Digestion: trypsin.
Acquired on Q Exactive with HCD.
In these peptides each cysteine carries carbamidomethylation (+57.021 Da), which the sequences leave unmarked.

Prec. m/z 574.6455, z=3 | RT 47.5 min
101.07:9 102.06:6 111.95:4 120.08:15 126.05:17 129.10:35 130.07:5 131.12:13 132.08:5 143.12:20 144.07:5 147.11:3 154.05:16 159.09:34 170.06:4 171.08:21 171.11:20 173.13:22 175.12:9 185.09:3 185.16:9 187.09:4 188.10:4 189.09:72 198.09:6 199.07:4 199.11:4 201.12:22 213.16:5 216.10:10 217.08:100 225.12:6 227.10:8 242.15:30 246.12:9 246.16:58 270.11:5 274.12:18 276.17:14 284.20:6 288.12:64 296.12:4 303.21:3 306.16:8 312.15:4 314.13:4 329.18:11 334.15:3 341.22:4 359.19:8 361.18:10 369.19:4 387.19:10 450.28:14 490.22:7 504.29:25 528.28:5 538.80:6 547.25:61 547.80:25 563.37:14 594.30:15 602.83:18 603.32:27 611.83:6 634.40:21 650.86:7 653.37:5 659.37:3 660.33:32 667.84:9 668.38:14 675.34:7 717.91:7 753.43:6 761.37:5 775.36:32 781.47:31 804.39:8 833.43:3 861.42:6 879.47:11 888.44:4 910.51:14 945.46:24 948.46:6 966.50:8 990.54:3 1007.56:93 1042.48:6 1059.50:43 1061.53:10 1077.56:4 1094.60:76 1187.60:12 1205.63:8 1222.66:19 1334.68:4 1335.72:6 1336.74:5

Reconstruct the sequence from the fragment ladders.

The precursor has m/z 574.6455 and charge 3+, which gives a neutral mass of 1720.915 Da.

With water plus a proton (19.018) as the starting point, the y ladder from the C-terminus reads:
y1 147.11: +128.09 = K
y2 303.21: +156.10 = R
y3 450.28: +147.07 = F
y4 563.37: +113.09 = L/I
y5 634.40: +71.03 = A
y6 781.47: +147.07 = F
y7 910.51: +129.04 = E
y8 1007.56: +97.05 = P
y9 1094.60: +87.04 = S
y10 1222.66: +128.06 = Q
What remains between the final y ion and the whole peptide (MH+)? 499.26 = an open gap

For the b series, read from the N-terminus and start from a proton (1.007):
b2 217.08: +216.07 = possibly D + T, or E + S (order not shown)
b3 288.12: +71.04 = A
b4 387.19: +99.07 = V

The complement of y 1222.66 lies 113.08 from b 387.19: L/I

Partial sequence: <216.07>AVLQSPEFALFRK. L is written for L/I.

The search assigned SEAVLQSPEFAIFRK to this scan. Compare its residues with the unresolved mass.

Gap 216.07 -> SE (216.075)
Whole peptide: calculated 1720.915 Da, measured 1720.915.

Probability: 0.99
Explained peaks: b(2) (217.08); y(8) (1007.56); y(9) (1094.60); a(2) (189.09); b(3) (288.12); y(1)-H2O (129.10); y(6) (781.47); LQ internal (242.15); y(10)-NH3^2 (603.32); y(9)^2 (547.80); y(8)^2 (504.29); y(5) (634.40); AV internal (171.11); AV-CO internal (143.12); y(10) (1222.66); y(10)-H2O^2 (602.83); imm F (120.08); y(3) (450.28); y(4) (563.37); y(7) (910.51); LQS internal (329.18); b(4) (387.19); QS internal (216.10); imm Q (101.07); VL-CO internal (185.16); a(4) (359.19); y(10)-NH3 (1205.63); PE internal (227.10); y(12)^2 (717.91); AVL internal (284.20); y(13)^2 (753.43); y(10)^2 (611.83); y(9)-H2O^2 (538.80); QS-H2O internal (198.09); imm E (102.06); VL internal (213.16); b(3)-H2O (270.11); PE-CO internal (199.11); VLQ internal (341.22); SPE-H2O internal (296.12); QS-CO internal (188.10); SPE internal (314.13); y(9)-NH3 (1077.56); b(2)-H2O (199.07); SP internal (185.09); y(8)-NH3 (990.54); y(11)-H2O^2 (659.37); y(2) (303.21); y(1) (147.11)
Probably mixed in: ISWFKNGLDLGEDAR [z=3] - y(1) (175.12); b(2) (201.12); y(2) (246.16); y(3) (361.18); y(4) (490.22); y(5) (547.25); y(6) (660.33); y(7) (775.36); b(7) (833.43); y(8) (888.44); y(9) (945.46); y(10) (1059.50); y(11) (1187.60)